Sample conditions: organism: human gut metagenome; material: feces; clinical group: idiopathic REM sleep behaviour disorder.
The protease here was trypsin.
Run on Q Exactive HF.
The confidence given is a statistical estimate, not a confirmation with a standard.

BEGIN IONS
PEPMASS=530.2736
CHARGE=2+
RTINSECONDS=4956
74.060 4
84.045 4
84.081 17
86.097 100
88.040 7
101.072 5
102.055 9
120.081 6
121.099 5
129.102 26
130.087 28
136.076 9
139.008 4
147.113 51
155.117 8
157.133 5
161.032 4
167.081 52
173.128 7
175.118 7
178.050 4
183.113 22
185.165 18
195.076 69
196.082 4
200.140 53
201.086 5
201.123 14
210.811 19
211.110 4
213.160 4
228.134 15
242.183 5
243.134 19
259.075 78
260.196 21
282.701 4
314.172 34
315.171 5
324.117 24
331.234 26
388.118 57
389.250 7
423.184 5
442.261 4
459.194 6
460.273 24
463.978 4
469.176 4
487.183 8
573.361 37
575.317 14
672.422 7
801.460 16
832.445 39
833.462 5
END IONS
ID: [-17.0265]-QM[+15.9949]EVLEAIK, 0.99
Mods: cyclisation to pyroglutamate on the N-terminus and oxidation on M2
Monoisotopic mass: 1058.5318 Da
Precursor error: +0.8 ppm
Cleavages seen: 7 of 8
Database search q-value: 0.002
Neutral mass: 1058.533 Da
Stretches of unproven order: Q1-M2
Peak labels: [(84.045, "a(1)"), (84.081, "immonium K-NH3"), (86.097, "immonium L/I"), (101.072, "immonium Q"), (102.055, "immonium E"), (129.102, "y(1)-H2O"), (130.087, "y(1)-NH3"), (147.113, "y(1)"), (185.165, "VL-CO internal"), (195.076, "b(2)-CH4SO"), (196.082, "b(2)-CH4SO 13C"), (201.086, "EA internal"), (213.160, "VL internal"), (243.134, "LE internal"), (259.075, "b(2)"), (260.196, "y(2)"), (314.172, "LEA internal"), (324.117, "b(3)-CH4SO"), (331.234, "y(3)"), (388.118, "b(3)"), (423.184, "b(4)-CH4SO"), (442.261, "y(4)-H2O"), (460.273, "y(4)"), (469.176, "b(4)-H2O"), (487.183, "b(4)"), (573.361, "y(5)"), (672.422, "y(6)"), (801.460, "y(7)")]